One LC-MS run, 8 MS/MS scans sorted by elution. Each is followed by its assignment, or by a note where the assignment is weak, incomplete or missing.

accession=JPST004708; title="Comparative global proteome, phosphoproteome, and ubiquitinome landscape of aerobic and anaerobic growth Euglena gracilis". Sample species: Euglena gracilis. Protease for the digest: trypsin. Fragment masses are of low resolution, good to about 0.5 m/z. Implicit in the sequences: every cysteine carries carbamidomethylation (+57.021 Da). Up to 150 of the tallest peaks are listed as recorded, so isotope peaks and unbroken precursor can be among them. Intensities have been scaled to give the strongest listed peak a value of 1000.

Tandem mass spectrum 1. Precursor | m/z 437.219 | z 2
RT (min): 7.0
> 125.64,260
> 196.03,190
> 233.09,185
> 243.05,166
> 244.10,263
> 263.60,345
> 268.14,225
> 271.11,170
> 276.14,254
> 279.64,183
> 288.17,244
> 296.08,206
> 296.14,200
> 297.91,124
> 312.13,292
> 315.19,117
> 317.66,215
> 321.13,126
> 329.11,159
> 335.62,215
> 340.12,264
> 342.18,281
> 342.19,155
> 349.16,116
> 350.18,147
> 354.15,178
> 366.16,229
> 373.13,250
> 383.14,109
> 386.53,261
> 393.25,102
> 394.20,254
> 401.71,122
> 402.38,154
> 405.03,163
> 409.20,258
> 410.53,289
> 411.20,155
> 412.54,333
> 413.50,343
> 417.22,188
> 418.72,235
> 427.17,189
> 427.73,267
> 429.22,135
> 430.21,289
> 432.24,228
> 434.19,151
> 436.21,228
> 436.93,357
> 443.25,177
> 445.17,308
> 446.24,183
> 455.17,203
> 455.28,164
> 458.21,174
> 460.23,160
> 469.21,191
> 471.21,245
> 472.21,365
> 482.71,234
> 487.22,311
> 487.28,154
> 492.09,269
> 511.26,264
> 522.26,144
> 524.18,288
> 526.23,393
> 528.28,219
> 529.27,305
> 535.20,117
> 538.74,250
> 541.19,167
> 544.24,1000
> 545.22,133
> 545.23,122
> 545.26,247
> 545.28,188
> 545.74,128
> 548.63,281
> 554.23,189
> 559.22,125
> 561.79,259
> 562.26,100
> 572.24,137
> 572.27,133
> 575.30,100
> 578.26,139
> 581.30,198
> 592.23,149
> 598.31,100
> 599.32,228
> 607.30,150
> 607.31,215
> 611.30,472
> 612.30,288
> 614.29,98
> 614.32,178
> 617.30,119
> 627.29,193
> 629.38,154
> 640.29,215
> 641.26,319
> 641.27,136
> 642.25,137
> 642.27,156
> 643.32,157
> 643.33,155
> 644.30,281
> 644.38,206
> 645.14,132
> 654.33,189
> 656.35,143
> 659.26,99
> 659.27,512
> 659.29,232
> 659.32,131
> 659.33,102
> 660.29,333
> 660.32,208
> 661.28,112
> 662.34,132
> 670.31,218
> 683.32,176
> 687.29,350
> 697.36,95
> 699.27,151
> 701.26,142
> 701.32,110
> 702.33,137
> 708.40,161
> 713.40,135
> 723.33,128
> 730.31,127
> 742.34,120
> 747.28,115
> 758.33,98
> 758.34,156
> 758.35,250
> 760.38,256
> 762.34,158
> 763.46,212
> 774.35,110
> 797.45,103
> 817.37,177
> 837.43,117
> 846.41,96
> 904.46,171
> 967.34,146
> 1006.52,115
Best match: not identified

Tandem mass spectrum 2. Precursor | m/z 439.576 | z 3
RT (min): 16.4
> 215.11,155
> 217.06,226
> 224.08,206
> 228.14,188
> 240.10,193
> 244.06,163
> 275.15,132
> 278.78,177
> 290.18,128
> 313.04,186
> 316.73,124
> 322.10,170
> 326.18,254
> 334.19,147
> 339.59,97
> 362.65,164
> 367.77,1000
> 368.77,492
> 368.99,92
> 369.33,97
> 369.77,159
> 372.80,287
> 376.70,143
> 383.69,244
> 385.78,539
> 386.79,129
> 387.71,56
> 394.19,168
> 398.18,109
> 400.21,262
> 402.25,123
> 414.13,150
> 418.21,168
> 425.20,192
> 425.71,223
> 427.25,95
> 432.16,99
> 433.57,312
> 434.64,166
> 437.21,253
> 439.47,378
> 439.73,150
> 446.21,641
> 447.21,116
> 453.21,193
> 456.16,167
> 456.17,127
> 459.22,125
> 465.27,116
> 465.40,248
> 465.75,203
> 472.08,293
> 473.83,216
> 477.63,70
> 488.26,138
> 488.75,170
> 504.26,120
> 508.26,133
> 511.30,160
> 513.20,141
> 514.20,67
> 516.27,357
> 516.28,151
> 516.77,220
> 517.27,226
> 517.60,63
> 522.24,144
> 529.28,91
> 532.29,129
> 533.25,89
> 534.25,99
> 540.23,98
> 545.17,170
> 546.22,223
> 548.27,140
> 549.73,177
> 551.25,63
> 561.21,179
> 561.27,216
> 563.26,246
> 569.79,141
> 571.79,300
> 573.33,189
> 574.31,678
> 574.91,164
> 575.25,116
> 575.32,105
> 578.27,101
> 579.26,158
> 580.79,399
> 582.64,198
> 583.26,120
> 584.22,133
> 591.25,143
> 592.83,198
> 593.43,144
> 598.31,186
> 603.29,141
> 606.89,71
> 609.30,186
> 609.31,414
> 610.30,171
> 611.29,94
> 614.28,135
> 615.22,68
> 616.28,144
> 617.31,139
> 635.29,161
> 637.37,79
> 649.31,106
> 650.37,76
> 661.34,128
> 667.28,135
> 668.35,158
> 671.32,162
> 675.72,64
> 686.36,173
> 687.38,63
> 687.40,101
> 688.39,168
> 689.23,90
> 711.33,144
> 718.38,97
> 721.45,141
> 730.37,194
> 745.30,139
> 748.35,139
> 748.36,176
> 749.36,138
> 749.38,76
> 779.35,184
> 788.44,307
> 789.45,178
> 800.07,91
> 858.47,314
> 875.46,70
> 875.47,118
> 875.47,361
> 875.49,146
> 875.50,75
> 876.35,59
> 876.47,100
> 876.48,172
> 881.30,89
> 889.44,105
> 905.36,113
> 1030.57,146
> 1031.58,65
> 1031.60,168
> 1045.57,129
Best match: VGEGVSTLKVGDR
Match confidence: very high, 98%
Explained intensity: 16%
Backbone bonds with an ion: 8 of 12
Stretches of unproven order: G4-V5, T7-L8, V10-G11, D12-R13
Ion assignments: 290.18 is y2 | 433.57 is parent-H2O+++ | 446.21 is y4 | 447.21 is y4 13C | 516.27 is y10++ | 529.28 is b6 | 574.31 is y5 | 580.79 is y11++ | 609.31 is y12++ | 788.44 is y7 | 789.45 is y7 13C | 875.47 is y8 | 1031.60 is y10

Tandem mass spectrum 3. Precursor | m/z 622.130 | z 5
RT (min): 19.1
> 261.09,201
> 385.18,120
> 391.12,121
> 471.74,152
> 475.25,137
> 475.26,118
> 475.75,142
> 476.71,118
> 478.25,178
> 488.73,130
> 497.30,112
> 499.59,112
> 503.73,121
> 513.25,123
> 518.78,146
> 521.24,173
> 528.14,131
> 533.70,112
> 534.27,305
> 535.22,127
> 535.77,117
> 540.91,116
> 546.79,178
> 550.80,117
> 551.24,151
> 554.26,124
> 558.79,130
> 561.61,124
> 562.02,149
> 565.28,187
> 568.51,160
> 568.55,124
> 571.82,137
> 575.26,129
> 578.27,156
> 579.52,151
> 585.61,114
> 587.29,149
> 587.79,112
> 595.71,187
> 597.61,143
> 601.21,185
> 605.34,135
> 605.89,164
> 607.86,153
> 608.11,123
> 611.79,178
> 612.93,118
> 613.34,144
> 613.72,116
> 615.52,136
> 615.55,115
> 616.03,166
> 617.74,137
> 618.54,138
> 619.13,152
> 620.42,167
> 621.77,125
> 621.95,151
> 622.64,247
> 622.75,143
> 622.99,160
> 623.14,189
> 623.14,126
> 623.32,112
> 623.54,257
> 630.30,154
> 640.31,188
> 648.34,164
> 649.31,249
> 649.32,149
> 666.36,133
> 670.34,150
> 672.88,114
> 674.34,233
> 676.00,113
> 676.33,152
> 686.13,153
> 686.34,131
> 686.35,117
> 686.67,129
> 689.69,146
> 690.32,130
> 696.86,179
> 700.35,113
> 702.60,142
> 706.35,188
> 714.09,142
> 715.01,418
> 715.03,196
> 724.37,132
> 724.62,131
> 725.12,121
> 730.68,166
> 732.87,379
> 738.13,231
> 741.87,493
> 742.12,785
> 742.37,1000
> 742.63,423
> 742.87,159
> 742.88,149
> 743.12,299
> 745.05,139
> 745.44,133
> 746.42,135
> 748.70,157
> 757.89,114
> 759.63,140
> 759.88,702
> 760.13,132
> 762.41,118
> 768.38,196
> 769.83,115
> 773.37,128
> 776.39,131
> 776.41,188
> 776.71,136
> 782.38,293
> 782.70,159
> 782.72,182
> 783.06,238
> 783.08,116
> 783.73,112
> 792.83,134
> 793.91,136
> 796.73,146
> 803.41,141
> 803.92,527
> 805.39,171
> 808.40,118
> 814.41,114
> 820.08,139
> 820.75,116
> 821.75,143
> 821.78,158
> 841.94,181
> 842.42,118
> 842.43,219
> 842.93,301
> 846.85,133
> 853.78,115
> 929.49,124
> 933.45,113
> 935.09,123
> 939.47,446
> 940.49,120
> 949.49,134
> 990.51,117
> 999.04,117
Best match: none found

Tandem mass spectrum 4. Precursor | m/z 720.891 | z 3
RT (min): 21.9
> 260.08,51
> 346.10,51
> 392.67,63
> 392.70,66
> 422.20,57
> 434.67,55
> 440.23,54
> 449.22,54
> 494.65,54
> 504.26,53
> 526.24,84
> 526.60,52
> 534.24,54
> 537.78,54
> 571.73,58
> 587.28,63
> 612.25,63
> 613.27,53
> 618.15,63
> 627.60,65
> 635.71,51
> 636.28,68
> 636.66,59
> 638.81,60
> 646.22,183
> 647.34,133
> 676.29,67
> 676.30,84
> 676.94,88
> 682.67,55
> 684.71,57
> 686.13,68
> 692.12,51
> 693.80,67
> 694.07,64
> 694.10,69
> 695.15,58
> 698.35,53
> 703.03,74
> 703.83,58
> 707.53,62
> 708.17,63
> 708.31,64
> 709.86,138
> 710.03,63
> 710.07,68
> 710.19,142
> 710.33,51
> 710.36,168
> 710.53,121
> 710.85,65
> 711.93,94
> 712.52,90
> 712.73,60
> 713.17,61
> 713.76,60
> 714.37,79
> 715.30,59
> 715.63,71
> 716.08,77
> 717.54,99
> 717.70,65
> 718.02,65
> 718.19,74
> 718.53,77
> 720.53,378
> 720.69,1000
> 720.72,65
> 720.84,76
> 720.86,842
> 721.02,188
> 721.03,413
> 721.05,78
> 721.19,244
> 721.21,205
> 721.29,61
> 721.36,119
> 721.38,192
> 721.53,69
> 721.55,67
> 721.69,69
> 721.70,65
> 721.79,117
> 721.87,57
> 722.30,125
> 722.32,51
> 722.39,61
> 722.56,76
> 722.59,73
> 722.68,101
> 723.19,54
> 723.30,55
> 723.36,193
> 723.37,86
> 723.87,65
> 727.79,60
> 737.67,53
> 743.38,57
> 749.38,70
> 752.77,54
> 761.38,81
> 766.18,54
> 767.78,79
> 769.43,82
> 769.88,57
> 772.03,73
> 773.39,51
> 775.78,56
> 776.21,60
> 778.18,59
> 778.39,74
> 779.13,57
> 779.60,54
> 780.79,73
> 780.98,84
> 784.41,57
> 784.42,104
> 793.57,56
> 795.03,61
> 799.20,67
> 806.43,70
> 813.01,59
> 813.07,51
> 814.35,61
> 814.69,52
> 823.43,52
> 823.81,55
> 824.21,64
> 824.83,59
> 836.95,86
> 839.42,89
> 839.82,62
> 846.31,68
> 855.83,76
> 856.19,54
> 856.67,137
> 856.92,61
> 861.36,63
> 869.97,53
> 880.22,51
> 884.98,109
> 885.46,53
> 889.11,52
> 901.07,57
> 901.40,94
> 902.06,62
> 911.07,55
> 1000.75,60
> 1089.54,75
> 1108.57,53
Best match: not identified

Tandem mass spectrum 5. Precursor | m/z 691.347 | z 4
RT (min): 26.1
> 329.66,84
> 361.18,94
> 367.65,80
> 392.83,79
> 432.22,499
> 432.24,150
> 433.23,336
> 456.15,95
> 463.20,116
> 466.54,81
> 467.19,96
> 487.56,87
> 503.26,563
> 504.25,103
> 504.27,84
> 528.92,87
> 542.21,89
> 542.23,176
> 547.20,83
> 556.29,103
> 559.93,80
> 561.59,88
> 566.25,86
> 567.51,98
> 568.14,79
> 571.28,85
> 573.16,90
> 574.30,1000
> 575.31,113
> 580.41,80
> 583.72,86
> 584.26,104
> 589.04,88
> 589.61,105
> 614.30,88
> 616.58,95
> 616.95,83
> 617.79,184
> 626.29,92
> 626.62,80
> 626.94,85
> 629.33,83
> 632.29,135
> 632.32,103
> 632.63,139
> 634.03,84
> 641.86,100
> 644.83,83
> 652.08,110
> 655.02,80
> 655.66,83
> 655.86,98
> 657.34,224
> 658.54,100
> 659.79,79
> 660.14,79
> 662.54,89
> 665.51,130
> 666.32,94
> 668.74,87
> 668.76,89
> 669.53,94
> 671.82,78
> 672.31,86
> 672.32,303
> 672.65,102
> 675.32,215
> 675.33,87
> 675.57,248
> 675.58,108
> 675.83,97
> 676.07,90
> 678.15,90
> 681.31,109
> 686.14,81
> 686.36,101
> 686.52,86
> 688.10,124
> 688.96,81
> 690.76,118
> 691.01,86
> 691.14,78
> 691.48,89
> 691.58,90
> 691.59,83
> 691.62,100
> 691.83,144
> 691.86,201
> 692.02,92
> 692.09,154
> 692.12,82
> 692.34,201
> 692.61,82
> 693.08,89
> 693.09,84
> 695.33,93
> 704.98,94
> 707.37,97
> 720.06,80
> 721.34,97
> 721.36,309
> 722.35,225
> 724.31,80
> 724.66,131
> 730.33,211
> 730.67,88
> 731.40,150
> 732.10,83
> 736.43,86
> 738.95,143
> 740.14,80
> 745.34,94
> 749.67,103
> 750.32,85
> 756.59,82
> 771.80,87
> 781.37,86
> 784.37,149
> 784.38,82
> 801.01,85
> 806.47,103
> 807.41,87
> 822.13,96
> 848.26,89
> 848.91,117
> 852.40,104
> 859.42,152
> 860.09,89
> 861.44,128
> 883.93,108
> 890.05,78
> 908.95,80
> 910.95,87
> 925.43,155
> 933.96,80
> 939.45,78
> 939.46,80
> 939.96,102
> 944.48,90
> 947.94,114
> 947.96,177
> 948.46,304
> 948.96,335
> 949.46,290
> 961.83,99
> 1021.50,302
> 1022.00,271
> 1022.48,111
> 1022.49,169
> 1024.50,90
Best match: EGGETMKLVVTRHEQAAGFM[Oxidation]AATVGR
Match confidence: very high, 99%
Explained intensity: 19%
Backbone bonds with an ion: 9 of 25
From protein: 2-oxoglutarate decarboxylase (2-ogdc, A0A2Z5WHY1)
Stretches of unproven order: E1-K7, L8-E14, Q15-A16, T23-R26
Ion assignments: 367.65 is b7++ | 432.22 is y4 | 503.26 is y5 | 504.25 is y5 13C | 574.30 is y6 | 575.31 is y6 13C | 721.36 is y7 | 784.38 is b14++ | 883.93 is b16++ | 925.43 is y9 | 948.46 is b18++ | 1021.50 is b19++

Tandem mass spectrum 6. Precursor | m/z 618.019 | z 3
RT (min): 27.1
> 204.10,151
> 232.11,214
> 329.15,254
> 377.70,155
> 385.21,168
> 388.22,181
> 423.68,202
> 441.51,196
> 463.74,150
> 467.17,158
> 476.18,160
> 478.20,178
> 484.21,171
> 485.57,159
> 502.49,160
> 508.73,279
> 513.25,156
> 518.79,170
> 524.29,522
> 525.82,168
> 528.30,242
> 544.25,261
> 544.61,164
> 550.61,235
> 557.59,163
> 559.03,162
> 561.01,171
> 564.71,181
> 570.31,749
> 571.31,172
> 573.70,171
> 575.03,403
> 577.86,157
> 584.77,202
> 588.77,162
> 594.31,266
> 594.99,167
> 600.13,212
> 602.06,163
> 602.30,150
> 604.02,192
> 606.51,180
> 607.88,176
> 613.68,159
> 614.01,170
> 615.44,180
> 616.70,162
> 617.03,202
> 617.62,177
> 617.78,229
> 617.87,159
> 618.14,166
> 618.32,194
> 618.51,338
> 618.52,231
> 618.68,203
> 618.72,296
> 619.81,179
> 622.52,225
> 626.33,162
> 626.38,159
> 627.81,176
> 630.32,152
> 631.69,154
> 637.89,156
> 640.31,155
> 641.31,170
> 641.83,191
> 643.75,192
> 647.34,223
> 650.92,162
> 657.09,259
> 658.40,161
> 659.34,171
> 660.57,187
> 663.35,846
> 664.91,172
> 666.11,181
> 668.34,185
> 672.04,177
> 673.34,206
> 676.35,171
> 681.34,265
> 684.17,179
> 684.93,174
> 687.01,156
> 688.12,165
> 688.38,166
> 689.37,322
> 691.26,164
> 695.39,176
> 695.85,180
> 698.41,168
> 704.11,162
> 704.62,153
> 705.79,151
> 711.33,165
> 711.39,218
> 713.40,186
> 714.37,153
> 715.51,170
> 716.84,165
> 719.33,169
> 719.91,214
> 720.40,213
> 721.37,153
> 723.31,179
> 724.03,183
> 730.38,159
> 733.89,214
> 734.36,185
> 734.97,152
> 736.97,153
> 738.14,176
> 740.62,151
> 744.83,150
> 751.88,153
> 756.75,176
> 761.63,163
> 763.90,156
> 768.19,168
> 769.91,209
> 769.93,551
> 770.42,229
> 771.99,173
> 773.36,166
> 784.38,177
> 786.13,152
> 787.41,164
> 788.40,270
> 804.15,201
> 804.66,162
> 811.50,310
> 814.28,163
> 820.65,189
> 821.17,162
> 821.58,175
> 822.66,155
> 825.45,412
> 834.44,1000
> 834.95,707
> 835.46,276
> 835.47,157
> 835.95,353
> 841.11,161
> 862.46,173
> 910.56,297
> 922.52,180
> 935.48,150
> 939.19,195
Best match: ALETLNYHVIKGQPIR
Match confidence: very high, 98%
Explained intensity: 16%
Backbone bonds with an ion: 10 of 15
From protein: Polyadenylate-binding protein (PABP1D, A0AA51UD16)
Stretches of unproven order: A1-L2, T4-L5, N6-Y7, P14-R16
Ion assignments: 385.21 is y3 | 513.25 is y4 | 524.29 is y9++ | 528.30 is b5 | 570.31 is y5 | 571.31 is y5 13C | 663.35 is y11++ | 698.41 is y6 | 769.93 is y13++ | 811.50 is y7 | 834.44 is y14++ | 910.56 is y8

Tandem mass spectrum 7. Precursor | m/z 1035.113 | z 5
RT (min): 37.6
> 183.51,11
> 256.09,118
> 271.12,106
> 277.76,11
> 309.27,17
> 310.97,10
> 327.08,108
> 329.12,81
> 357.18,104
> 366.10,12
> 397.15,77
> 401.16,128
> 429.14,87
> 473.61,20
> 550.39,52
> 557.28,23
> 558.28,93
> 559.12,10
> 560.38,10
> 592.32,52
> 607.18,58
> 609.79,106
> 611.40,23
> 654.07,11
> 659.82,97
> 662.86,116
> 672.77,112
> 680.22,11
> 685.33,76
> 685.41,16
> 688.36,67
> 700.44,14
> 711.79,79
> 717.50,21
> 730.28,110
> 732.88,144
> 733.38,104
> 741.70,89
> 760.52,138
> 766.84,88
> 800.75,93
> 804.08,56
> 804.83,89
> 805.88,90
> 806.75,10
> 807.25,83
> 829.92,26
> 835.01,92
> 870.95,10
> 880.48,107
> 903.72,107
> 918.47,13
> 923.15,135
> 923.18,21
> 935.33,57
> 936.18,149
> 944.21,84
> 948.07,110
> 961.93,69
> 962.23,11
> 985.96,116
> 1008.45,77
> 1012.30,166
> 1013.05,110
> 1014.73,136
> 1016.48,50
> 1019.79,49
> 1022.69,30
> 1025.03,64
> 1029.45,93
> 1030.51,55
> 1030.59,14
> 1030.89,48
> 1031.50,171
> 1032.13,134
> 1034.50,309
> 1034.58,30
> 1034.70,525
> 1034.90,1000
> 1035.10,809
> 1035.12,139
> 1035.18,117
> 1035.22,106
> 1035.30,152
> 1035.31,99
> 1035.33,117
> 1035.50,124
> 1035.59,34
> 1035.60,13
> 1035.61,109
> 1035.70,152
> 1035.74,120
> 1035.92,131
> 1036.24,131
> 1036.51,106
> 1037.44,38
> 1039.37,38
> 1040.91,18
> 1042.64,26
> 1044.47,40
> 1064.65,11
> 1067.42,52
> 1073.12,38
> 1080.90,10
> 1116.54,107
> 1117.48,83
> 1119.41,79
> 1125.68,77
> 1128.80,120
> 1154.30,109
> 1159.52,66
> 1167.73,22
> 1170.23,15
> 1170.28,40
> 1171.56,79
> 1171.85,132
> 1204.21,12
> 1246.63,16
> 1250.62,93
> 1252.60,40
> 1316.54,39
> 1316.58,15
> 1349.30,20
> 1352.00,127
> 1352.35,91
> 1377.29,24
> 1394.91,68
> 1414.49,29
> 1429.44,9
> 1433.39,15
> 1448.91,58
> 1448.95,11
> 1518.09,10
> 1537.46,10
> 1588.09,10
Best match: no peptide assigned

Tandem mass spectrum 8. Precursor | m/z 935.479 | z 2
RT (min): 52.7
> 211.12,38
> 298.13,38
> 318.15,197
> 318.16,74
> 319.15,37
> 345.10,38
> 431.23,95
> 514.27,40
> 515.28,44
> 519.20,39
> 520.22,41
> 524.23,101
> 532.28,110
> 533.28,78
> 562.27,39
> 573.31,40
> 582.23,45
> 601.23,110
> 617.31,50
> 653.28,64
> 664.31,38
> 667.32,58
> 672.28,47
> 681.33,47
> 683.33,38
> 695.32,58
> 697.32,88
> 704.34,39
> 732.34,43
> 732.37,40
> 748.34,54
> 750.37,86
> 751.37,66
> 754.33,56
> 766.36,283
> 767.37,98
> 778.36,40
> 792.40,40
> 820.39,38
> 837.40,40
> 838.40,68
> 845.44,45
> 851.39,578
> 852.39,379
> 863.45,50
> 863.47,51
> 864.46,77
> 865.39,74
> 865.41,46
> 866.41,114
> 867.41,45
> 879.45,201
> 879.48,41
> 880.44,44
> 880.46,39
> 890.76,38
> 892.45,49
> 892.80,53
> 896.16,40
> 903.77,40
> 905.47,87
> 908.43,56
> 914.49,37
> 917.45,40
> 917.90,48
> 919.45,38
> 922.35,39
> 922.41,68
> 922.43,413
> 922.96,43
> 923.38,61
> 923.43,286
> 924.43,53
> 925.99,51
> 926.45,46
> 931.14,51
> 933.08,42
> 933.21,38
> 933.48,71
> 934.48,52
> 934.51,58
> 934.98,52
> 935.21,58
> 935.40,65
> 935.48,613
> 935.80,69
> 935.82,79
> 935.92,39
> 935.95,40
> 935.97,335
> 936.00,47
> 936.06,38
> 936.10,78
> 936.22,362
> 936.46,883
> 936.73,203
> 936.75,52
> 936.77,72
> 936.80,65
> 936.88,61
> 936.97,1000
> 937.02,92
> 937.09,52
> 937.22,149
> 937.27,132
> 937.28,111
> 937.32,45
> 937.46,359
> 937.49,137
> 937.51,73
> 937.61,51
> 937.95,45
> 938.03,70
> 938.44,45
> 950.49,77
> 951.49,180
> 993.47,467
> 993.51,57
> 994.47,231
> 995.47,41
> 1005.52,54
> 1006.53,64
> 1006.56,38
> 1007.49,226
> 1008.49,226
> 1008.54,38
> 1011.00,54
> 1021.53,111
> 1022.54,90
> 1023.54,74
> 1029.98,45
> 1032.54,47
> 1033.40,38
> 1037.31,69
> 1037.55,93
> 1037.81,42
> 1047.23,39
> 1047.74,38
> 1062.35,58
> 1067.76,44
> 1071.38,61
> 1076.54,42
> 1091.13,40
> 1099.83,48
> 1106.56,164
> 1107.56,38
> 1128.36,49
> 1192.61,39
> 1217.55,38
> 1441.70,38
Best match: no confident match